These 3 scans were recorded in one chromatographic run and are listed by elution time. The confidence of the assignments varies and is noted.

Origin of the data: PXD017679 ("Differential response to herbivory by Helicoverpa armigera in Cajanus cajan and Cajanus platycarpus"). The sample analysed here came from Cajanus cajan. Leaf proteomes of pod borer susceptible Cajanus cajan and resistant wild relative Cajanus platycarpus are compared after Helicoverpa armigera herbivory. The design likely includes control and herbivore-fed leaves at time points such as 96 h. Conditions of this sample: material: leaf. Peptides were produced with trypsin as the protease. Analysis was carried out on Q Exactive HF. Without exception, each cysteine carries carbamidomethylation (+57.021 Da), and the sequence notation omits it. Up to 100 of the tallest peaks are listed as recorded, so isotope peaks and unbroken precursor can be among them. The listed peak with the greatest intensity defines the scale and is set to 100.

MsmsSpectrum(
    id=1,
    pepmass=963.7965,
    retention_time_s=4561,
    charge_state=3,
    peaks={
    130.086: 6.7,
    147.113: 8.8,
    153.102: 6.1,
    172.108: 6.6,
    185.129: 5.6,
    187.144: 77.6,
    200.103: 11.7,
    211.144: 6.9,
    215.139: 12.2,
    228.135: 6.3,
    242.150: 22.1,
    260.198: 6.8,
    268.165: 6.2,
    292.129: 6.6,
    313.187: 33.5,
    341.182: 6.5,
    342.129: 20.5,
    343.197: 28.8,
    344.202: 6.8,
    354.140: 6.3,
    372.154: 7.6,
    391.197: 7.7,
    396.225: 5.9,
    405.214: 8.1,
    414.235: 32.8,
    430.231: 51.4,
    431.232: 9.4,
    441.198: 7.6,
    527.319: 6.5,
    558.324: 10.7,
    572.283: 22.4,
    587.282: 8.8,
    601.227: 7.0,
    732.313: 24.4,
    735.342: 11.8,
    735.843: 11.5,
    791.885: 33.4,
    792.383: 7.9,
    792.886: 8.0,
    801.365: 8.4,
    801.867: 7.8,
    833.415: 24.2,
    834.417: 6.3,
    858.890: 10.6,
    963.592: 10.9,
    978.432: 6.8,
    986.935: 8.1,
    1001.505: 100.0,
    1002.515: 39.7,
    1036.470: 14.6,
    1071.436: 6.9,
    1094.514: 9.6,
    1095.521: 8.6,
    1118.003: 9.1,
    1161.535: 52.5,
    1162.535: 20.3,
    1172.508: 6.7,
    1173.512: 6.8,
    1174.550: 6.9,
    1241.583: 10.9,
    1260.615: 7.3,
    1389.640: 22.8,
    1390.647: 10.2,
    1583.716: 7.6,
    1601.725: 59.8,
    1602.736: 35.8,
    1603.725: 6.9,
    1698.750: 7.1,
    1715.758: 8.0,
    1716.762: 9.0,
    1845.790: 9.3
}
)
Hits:
  TLQALQYVQENPDEVCPAGW[Dioxidation]KPGEK | fairly high, 90%
Monoisotopic mass: 2888.3651 Da; Precursor mass error: +0.9 ppm; Intensity explained: 80%; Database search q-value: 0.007
Fragment ions: 1001.505 = y9; 187.144 = a2; 1601.725 = y14; 1161.535 = y10; 430.231 = y4; 1002.515 = y9 M+1; 1602.736 = y14 M+1; 313.187 = internal LQA; 414.235 = b4; 343.197 = b3; 833.415 = y7; 1389.640 = y12; 572.283 = internal PAGW[Dioxidation]K; 242.150 = internal LQ; 342.129 = internal PDE; 1162.535 = y10 M+1; 1036.470 = y18^2; 215.139 = b2; 200.103 = internal QA; 558.324 = y5; 1390.647 = y12 M+1; 431.232 = y4 M+1; 1118.003 = y19^2; 1716.762 = y15 M+1; 147.113 = y1; 801.365 = y14^2; 405.214 = internal LQY; 986.935 = y17^2; 1715.758 = y15; 801.867 = y14^2 M+1; 391.197 = internal QYV; 441.198 = internal PDEV; 1583.716 = y14-H2O; 372.154 = internal QEN; 1260.615 = y11; 1698.750 = y15-NH3; 601.227 = internal PDEVC; 978.432 = y17-NH3^2; 344.202 = b3 M+1; 1173.512 = y20-NH3^2; 130.086 = y1-NH3; 172.108 = internal QA-CO; 292.129 = internal QY; 527.319 = b5; 228.135 = internal VQ; 354.140 = internal QEN-H2O; 834.417 = y7 M+1; 396.225 = b4-H2O; 185.129 = internal AL

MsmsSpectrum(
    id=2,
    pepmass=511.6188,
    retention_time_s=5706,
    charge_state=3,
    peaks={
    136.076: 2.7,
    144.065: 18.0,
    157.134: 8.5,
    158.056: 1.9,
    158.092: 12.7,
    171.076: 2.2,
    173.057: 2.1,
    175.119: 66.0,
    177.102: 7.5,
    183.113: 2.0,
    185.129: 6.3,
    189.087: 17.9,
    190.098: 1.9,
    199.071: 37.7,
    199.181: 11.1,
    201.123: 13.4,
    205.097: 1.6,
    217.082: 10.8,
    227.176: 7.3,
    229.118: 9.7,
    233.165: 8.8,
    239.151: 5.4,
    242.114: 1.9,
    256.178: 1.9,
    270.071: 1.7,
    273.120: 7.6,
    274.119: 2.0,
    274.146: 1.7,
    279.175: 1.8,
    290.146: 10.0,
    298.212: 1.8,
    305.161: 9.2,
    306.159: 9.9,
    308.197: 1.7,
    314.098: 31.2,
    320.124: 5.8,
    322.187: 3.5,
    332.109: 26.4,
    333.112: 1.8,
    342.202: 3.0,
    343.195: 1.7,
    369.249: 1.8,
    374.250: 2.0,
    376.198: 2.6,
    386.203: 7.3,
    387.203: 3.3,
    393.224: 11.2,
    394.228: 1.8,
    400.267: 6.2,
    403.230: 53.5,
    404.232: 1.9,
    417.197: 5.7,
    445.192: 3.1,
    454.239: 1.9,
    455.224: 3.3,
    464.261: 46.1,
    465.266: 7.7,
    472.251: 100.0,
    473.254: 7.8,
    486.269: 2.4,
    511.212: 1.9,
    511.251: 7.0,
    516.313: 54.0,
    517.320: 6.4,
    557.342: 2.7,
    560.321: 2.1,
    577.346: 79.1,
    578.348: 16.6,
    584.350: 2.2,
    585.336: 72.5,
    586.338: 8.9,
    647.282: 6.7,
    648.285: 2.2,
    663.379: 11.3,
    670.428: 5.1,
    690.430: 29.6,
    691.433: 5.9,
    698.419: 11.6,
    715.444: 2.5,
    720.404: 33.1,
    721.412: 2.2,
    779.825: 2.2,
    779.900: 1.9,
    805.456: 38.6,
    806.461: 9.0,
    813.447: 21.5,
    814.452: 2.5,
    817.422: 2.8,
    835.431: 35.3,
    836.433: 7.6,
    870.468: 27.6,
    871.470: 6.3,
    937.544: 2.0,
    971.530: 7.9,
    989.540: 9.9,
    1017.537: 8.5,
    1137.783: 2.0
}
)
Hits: unassigned

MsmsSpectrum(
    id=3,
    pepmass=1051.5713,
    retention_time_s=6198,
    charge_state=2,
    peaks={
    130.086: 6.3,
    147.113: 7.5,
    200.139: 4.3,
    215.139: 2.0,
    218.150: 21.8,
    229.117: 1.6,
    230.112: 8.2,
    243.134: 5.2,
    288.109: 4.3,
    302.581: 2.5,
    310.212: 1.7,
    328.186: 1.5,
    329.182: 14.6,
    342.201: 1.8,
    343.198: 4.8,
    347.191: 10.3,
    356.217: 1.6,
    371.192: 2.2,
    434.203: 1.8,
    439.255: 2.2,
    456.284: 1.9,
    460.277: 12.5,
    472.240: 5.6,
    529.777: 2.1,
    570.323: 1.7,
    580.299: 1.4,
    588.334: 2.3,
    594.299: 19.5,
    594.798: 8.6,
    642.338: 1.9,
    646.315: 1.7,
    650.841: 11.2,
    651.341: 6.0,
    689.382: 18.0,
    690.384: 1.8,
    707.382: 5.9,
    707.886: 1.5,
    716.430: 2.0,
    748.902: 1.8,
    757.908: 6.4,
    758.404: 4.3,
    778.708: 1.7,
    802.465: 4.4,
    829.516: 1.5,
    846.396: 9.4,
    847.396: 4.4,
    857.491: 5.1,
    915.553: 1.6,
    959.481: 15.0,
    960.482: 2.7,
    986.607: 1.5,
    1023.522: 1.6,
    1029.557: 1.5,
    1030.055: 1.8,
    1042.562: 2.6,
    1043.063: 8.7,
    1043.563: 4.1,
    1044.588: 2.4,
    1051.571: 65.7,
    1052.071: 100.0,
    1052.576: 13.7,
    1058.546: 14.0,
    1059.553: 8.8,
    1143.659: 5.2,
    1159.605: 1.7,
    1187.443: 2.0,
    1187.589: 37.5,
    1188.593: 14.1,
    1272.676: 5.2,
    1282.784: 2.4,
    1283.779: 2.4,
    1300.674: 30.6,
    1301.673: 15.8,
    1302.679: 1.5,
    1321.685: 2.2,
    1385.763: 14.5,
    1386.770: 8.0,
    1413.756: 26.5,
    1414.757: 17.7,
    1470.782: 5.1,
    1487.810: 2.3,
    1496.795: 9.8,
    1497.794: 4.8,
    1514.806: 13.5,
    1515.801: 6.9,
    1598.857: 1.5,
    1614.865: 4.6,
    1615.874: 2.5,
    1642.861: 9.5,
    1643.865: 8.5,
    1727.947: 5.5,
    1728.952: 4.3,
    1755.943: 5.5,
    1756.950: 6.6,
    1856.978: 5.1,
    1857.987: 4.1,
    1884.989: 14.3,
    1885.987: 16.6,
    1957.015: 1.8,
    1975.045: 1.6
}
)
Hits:
  ASSE[Methyl]TRAEIVELITQLEAK | medium, 75%
  ASSETR[Methyl]AEIVELITQLEAK | very low, 5%
The fragments leave the site open.
Species: Cajanus cajan
Fragment ions, taking the likeliest candidate: 1052.071 = precursor^2 M+1; 1051.571 = precursor^2; 1187.589 = b11; 1300.674 = b12; 1413.756 = b13; 218.150 = y2; 594.299 = b11^2; 689.382 = y6; 1414.757 = b13 M+1; 1885.987 = b17 M+1; 1301.673 = b12 M+1; 959.481 = b9; 329.182 = y3-H2O; 1385.763 = a13; 1884.989 = b17; 1188.593 = b11 M+1; 1058.546 = b10; 1052.576 = precursor^2 M+2; 1514.806 = b14; 460.277 = y4; 650.841 = b12^2; 347.191 = y3; 1496.795 = b14-H2O; 1642.861 = b15; 846.396 = b8; 1059.553 = b10 M+1; 1043.063 = precursor-NH3^2; 594.798 = b11^2 M+1; 1643.865 = b15 M+1; 230.112 = internal TQ; 1386.770 = a13 M+1; 147.113 = y1; 1515.801 = b14 M+1; 1756.950 = b16 M+1; 757.908 = b14^2; 130.086 = y1-NH3; 651.341 = b12^2 M+1; 707.382 = b13^2; 472.240 = internal TQLE; 1727.947 = a16; 1755.943 = b16; 1143.659 = y10; 1272.676 = a12; 243.134 = internal EI; 857.491 = y15^2; 1497.794 = b14-H2O M+1; 343.198 = internal ITQ; 1614.865 = a15; 802.465 = y7; 847.396 = b8 M+1; 200.139 = y2-H2O; 1728.952 = a16 M+1; 758.404 = b14^2 M+1; 1043.563 = precursor-NH3^2 M+1; 960.482 = b9 M+1; 1042.562 = precursor-H2O^2; 1615.874 = a15 M+1; 1044.588 = y9; 588.334 = y5; 371.192 = internal QLE; 529.777 = b10^2; 215.139 = internal IT; 456.284 = internal LITQ; 342.201 = internal EIV; 748.902 = b14-H2O^2; 690.384 = y6 M+1; 646.315 = b6; 570.323 = y5-H2O; 915.553 = y8; 229.117 = internal VE; 356.217 = internal ELI; 707.886 = b13^2 M+1; 1302.679 = b12 M+2